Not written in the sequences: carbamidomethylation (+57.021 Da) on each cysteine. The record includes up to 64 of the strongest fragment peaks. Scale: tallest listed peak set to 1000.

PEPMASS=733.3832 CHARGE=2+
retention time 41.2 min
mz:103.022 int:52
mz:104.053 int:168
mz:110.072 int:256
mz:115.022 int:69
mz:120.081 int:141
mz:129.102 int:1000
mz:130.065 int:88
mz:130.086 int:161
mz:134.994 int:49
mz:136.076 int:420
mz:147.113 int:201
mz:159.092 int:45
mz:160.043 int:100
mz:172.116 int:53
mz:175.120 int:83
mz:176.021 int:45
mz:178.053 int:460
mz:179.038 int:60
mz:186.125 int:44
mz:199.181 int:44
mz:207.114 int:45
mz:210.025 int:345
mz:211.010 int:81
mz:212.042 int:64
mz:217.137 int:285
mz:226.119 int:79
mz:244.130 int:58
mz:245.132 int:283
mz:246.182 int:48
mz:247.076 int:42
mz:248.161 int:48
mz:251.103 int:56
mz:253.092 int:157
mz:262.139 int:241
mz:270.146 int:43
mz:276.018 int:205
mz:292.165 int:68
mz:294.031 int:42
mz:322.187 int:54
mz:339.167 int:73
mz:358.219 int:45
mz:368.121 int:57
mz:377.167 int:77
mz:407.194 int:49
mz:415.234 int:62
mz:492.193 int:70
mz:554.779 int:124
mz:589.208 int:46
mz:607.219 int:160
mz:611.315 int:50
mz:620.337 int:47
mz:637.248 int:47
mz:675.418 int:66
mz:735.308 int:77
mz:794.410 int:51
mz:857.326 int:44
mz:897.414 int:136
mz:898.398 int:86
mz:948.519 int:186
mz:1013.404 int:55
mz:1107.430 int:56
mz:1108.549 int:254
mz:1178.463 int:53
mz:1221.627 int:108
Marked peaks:
147.11 → y1 +K
246.18 → y2 +V
675.42 → y6
948.52 → y9 +GSE
1108.55 → y10 +C
554.78 → y10++
1221.63 → y11 +I
611.32 → y11++
245.13 → b2 +ML
358.22 → b3 +I
129.10 → y1-H2O
130.09 → y1-NH3
217.14 → a2
104.05 → imm M
120.08 → imm F
Possible peptides:
- MLICGSEGPFKVK (confidence 99%)
PTMs: only the fixed ones; Monoisotopic mass: 1464.7469 Da; Error: +3.4 ppm; Cleavages seen: 6 of 12; Stretches of unproven order: M1-L2, G5-E7, G8-K11

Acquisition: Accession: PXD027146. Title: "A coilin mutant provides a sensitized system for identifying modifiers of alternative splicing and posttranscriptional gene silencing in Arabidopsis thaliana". Sample source (organism): Arabidopsis thaliana. Recorded for this sample: strain: Col-0; material: seedlings; time: 2 weeks old. The protease here was trypsin. Spectra were recorded on Q Exactive using HCD fragmentation.